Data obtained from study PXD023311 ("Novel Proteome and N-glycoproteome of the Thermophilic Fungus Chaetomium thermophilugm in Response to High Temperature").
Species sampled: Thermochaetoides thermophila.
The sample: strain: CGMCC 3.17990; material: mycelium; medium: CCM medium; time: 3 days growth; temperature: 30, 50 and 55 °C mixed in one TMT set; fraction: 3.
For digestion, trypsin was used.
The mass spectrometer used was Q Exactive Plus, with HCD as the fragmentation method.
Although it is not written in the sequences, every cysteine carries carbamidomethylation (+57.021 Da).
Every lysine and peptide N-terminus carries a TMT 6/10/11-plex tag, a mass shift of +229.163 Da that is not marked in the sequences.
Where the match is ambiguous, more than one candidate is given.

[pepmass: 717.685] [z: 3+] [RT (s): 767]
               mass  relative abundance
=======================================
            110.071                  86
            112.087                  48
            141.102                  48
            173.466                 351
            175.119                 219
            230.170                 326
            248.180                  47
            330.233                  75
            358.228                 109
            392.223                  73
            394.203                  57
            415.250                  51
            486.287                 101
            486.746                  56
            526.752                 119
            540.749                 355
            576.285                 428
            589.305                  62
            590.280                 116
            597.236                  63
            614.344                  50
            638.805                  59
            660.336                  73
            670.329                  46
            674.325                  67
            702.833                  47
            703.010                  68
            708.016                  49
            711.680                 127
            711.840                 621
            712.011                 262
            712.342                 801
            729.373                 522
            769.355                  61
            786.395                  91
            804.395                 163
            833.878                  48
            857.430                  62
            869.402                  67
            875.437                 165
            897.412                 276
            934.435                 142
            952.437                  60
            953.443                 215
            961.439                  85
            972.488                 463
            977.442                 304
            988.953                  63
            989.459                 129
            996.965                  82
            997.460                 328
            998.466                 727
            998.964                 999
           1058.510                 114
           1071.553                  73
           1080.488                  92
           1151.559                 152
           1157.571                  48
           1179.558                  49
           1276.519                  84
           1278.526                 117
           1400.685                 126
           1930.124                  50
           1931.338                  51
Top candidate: unidentified
Neutral mass: 2150.033 Da